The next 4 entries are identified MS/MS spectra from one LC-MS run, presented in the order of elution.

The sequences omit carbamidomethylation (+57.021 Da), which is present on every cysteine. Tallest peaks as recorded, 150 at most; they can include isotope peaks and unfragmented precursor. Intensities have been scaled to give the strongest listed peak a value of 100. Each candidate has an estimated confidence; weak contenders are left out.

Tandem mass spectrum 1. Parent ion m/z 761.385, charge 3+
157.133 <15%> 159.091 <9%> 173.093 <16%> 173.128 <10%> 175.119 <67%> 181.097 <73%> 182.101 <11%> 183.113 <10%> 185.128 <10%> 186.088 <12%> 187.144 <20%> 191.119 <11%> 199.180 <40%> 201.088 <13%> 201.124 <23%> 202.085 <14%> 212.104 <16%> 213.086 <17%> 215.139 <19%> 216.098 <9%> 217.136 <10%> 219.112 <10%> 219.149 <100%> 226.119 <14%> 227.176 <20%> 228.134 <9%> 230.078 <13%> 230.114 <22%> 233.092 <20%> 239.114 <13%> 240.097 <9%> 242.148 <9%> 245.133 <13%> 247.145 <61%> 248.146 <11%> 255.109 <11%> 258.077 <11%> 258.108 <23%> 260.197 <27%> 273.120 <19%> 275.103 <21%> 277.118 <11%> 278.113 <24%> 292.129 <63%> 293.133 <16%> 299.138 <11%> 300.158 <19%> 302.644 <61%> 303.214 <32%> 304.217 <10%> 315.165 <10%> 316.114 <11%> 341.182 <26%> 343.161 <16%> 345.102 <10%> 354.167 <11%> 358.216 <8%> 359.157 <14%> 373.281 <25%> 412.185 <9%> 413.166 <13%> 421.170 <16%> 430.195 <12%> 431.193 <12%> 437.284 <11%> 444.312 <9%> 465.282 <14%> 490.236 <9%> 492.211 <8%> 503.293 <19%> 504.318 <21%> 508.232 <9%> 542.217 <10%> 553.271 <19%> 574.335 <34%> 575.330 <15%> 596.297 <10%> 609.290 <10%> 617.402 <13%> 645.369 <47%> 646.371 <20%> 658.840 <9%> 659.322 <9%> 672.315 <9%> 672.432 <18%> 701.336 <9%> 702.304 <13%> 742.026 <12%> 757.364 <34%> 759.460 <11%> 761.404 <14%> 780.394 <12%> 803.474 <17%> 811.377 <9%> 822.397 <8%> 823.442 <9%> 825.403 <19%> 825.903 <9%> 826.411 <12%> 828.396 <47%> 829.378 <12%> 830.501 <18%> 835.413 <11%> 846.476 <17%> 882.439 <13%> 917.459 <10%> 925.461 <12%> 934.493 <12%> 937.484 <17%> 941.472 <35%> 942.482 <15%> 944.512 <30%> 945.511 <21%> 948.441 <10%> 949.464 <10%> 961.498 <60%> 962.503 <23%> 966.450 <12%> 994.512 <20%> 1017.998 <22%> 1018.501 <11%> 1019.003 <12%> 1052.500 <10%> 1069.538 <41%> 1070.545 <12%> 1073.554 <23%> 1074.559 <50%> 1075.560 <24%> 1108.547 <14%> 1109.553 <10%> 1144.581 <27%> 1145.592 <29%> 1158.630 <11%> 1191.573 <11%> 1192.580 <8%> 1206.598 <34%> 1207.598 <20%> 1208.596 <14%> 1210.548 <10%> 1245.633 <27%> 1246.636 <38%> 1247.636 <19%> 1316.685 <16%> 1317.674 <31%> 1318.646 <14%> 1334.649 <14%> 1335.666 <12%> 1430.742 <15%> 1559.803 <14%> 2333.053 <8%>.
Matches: {"VFANSLTDVQHQLAGFNTYR via the M+1 peak": 0.99}
Calculated mass: 2280.1287 Da
Explained peaks:
ion	m/z
a2	219.15
y1	175.12
b2	247.15
y7	828.40
y9	1069.54
y8	941.47
y6	757.36
y10	1206.60
y18^2	1018.00
y10 isotope	1207.60
y14^2	825.40
ANS internal	273.12
y4	553.27
DVQ internal	343.16
y8 isotope	942.48
y11	1334.65
y10 2nd isotope	1208.60
y14^2 2nd isotope	826.41
y18^2 2nd isotope	1019.00
y9 isotope	1070.55
y16^2	925.46
ANS-H2O internal	255.11
b2 isotope	248.15
y18^2 isotope	1018.50
NSL internal	315.17
y14^2 isotope	825.90
LAG internal	242.15
y7-NH3	811.38
y11-NH3^2	659.32

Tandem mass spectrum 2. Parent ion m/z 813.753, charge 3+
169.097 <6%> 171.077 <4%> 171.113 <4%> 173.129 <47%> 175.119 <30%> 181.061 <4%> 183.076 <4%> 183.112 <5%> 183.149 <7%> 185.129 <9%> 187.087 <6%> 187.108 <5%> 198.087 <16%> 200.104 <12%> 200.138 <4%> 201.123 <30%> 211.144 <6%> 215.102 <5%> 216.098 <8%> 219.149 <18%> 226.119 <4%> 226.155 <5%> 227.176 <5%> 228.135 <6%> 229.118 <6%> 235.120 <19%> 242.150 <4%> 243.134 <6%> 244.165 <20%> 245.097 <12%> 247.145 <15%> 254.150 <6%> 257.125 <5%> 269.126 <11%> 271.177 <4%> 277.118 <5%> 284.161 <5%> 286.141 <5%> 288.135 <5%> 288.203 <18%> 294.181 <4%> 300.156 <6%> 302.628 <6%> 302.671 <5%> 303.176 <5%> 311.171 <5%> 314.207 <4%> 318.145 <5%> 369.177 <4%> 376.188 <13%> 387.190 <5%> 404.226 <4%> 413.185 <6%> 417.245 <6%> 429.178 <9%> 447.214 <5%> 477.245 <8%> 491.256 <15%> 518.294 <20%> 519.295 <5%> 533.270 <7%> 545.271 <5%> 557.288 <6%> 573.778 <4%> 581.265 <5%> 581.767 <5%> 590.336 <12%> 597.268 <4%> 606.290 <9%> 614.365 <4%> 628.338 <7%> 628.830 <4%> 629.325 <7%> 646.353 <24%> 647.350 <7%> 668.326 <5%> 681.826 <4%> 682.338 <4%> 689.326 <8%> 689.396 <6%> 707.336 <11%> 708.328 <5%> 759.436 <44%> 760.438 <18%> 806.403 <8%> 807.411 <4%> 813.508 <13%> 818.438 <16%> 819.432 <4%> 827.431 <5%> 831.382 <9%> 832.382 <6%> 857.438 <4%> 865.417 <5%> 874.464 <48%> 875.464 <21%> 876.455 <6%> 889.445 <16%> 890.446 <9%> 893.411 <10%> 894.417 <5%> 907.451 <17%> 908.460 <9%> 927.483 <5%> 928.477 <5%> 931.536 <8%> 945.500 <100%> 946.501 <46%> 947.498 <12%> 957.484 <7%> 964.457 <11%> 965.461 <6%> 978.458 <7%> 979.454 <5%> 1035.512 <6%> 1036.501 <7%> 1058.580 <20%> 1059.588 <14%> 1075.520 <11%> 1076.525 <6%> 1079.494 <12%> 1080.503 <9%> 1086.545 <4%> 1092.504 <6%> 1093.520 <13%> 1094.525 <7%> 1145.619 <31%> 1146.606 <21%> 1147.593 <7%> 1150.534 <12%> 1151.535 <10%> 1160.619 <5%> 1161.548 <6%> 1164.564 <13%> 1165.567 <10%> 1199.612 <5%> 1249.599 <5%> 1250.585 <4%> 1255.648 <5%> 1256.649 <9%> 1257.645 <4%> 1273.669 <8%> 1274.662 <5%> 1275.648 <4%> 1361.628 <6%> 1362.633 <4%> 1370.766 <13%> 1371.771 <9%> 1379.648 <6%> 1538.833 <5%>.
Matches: {"TVPHLEETWAQSIADLQTELR via the M+2 peak": 0.99}
Calculated mass: 2436.2285 Da
Explained peaks:
ion	m/z
y8	945.50
y7	874.46
a2	173.13
y8 isotope	946.50
y6	759.44
y10	1145.62
y1	175.12
b2	201.12
y5	646.35
y7 isotope	875.46
y4	518.29
y9	1058.58
PH internal	235.12
y2	288.20
y6 isotope	760.44
b8	907.45
b8-H2O	889.45
QS-H2O internal	198.09
y9 isotope	1059.59
b10	1164.56
b9	1093.52
AQ internal	200.10
y8 2nd isotope	947.50
b19^2	1075.52
PHLEET internal	707.34
b10 isotope	1165.57
PHLEE internal	606.29
IA internal	185.13
y11-NH3	1256.65
b8 isotope	908.46
b8-H2O isotope	890.45
QS internal	216.10
y11	1273.67
PHLE internal	477.25
b7	806.40
y5-H2O	628.34
b9 isotope	1094.53
y5-NH3	629.33
IAD internal	300.16
LE internal	243.13
b12	1379.65
y3	417.25
DL internal	229.12
b2-H2O	183.11
y8-H2O	927.48
y4 isotope	519.30
TW internal	288.14
y11 isotope	1274.66
y2-NH3	271.18
b12-NH3^2	681.83
y7-NH3	857.44
b10-H2O^2	573.78
b7 isotope	807.41
y11-NH3^2	628.83
y11-NH3 isotope	1257.65
LQ internal	242.15

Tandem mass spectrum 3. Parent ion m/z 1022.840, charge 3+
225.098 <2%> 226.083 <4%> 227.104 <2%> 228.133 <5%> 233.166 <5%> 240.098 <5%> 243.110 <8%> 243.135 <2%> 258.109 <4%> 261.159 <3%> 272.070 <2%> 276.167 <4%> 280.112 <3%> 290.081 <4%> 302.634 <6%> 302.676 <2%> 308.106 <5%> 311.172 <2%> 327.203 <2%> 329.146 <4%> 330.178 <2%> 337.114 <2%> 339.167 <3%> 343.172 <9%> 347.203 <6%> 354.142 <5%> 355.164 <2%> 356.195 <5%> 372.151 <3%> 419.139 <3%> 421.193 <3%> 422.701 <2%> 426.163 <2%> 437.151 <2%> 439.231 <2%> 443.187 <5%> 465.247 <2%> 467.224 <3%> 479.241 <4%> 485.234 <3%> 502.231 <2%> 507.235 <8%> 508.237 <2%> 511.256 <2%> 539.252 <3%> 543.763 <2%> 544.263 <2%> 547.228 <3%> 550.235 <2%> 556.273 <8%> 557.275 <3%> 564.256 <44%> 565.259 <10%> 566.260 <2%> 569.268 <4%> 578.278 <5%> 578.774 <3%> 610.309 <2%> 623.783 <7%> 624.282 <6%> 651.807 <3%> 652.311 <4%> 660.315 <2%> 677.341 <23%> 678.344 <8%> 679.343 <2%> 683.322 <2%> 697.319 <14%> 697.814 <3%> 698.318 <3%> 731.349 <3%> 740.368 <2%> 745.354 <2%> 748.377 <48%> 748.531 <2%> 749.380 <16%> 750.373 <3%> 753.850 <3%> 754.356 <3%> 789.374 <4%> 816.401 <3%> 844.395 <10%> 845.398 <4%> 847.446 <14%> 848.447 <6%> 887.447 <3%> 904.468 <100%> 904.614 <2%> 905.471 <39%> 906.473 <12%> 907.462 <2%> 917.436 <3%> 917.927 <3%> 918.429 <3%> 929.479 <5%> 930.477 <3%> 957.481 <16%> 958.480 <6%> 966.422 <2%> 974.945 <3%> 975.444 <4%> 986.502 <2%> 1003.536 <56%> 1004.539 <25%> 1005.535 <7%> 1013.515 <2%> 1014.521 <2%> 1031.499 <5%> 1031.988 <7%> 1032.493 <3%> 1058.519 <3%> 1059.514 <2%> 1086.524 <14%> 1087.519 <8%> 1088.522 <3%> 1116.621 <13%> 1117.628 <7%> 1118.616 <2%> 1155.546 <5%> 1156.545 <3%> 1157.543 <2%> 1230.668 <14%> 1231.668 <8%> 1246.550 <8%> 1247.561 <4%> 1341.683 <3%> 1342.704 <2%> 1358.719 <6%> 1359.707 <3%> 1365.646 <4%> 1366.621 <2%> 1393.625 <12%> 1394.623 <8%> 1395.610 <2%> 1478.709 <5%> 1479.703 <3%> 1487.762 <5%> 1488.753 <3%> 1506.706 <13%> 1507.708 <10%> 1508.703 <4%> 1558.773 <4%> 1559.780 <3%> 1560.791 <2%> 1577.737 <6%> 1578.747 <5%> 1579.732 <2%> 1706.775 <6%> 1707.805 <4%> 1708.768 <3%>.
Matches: {"DARPEQFIECFIAEQNLVGVAIGCATR via the M+2 peak": 0.99}
Calculated mass: 3063.4906 Da
Explained peaks:
ion	m/z
y9	904.47
y10	1003.54
y7	748.38
y5	564.26
y9 isotope	905.47
y10 isotope	1004.54
y6	677.34
b8	957.48
y7 isotope	749.38
b9	1086.52
y12	1230.67
y8	847.45
b6	697.32
b12	1506.71
y11	1116.62
y9 2nd isotope	906.47
b11	1393.63
b7	844.40
b12 isotope	1507.71
y5 isotope	565.26
b3	343.17
b9 isotope	1087.52
y4	507.24
QN internal	243.11
b11 isotope	1394.62
b10	1246.55
y12 isotope	1231.67
y6 isotope	678.34
b10^2	623.78
y11 isotope	1117.63
y10 2nd isotope	1005.54
b13	1577.74
y8 isotope	848.45
y13	1358.72
b8 isotope	958.48
b14	1706.78
b10^2 isotope	624.28
y3	347.20
b17^2	1031.50
a12	1478.71
EQN-H2O internal	354.14
b13 isotope	1578.75
CF internal	308.11
NL internal	228.13
EQ-H2O internal	240.10
AEQN internal	443.19
FI-CO internal	233.17
y14	1487.76
QNL internal	356.20
a8	929.48
b5	569.27
b12 2nd isotope	1508.70
b10 isotope	1247.56
b16^2 isotope	975.44
AEQ internal	329.15
y2	276.17
b7 isotope	845.40
EC internal	290.08
EQ internal	258.11
b8^2	479.24
b13^2	789.37
EQNL internal	485.23
EQN internal	372.15
y9-NH3	887.45
b12^2 isotope	754.36
CFI internal	421.19
CF-CO internal	280.11
y13-NH3	1341.68
a12 isotope	1479.70
b6 isotope	698.32
a7	816.40
y14 isotope	1488.75
b12^2	753.85
b9 2nd isotope	1088.52
a8 isotope	930.48
ECF-H2O internal	419.14
FI internal	261.16
b16^2	974.95
y5-NH3	547.23
a9	1058.52
y7-NH3	731.35
ECF internal	437.15
a9 isotope	1059.51
b9^2	543.76
NLV internal	327.20
IE internal	243.14
b7^2	422.70
y4 isotope	508.24
PE internal	227.10
y10-NH3	986.50
PEQ internal	355.16
PEQF internal	502.23
y6-NH3	660.32
EC-H2O internal	272.07
FIEC internal	550.24
b9^2 isotope	544.26
y6 2nd isotope	679.34
y5 2nd isotope	566.26
y3-NH3	330.18

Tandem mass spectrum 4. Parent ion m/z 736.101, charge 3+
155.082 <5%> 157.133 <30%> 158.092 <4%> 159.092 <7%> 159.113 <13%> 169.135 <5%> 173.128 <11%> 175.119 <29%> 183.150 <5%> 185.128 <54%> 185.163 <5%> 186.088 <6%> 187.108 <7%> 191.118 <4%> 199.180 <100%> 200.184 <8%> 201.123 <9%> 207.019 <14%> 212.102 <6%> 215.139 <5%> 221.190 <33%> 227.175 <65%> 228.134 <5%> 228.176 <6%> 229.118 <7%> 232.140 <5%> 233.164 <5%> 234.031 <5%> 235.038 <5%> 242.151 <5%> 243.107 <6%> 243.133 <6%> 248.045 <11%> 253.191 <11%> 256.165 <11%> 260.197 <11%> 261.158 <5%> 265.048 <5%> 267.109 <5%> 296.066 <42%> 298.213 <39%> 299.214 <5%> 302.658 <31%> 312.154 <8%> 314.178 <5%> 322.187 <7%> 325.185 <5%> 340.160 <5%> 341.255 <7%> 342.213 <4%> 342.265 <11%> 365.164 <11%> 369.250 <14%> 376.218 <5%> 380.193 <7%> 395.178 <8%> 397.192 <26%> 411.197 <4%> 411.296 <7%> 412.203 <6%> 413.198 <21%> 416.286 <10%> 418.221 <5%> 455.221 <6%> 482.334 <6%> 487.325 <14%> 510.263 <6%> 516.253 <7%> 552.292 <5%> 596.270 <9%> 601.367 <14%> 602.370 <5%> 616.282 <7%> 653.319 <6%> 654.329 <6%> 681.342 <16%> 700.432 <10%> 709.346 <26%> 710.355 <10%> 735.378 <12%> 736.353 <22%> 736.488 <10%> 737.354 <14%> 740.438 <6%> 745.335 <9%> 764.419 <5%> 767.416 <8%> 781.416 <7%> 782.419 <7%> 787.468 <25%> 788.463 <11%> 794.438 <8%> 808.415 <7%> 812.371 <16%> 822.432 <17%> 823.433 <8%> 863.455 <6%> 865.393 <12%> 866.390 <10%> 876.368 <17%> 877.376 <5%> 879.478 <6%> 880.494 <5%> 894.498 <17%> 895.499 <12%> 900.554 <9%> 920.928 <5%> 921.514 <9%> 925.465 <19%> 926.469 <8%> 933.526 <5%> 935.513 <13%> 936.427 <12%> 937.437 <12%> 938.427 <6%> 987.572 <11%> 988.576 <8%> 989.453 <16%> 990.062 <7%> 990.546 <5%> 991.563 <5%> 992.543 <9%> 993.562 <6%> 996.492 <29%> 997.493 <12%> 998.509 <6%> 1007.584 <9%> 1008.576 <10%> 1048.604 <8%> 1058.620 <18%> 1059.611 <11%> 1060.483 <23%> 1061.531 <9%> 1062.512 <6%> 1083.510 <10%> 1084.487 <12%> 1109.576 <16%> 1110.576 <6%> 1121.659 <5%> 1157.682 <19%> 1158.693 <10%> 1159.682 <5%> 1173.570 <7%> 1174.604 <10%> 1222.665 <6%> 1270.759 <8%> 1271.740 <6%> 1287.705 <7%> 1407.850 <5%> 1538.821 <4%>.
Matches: {"LLLDTLEHIVASLSVNAGVLK via the M+1 peak": 0.99}
Calculated mass: 2204.2780 Da
Explained peaks:
ion	m/z
a2	199.18
b2	227.18
y8	787.47
y12	1157.68
y11	1058.62
y6	601.37
y5	487.33
b8	935.51
y2	260.20
y10	987.57
y7	700.43
y4	416.29
y12 isotope	1158.69
y9	900.55
a2 isotope	200.18
y10 isotope	988.58
b9	1048.60
y13	1270.76
LEH internal	380.19
y19^2	990.06
y3-H2O	341.26
NAG internal	243.11
b2 isotope	228.18
AGV internal	228.13
y6 isotope	602.37
y18^2	933.53
y7-NH3^2	342.21

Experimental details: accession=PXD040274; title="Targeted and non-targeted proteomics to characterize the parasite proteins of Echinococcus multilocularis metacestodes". The sample was taken from Echinococcus multilocularis. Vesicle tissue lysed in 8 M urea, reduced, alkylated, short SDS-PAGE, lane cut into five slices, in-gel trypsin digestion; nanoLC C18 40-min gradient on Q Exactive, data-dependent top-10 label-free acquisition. The sample: material: metacestode vesicle tissue; method: nanoLC C18, Q Exactive, data-dependent label-free. The digestion used trypsin. Precursor fragmentation: HCD.